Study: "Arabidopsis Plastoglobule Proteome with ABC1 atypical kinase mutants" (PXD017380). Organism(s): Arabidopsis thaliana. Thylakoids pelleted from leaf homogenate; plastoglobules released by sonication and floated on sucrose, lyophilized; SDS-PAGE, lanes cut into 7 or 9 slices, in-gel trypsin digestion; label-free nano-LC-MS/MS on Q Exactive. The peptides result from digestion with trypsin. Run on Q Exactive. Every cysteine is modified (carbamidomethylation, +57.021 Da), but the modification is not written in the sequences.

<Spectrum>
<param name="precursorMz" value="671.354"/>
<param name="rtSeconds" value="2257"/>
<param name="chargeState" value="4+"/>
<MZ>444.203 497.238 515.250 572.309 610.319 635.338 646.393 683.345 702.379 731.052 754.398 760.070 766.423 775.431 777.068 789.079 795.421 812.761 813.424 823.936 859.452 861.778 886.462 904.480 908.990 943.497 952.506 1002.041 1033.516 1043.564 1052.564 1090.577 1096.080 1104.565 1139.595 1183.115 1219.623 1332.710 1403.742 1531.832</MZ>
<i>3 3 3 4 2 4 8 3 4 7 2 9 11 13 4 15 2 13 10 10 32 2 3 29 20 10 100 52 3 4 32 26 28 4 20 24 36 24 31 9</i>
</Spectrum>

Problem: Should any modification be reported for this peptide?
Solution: No reportable modification.

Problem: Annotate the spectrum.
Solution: 646.393 [y5], 775.431 [y6], 904.480 [y7], 1090.577 [y9], 1219.623 [y10], 610.319 [y10(2+)], 1332.710 [y11], 1403.742 [y12], 702.379 [y12(2+)], 1531.832 [y13], 766.423 [y13(2+)], 823.936 [y14(2+)], 859.452 [y15(2+)], 908.990 [y16(2+)], 952.506 [y17(2+)], 635.338 [y17(3+)], 1002.041 [y18(2+)], 1052.564 [y19(2+)], 1096.080 [y20(2+)], 731.052 [y20(3+)], 1139.595 [y21(2+)], 760.070 [y21(3+)], 1183.115 [y22(2+)], 789.079 [y22(3+)], 812.761 [y23(3+)], 861.778 [y24(3+)], 886.462 [y7-18], 943.497 [y17-18(2+)], 1043.564 [y19-18(2+)]

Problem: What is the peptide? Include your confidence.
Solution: VFASSSTVSVADKAIESVEETERLK
Confidence in the match: very high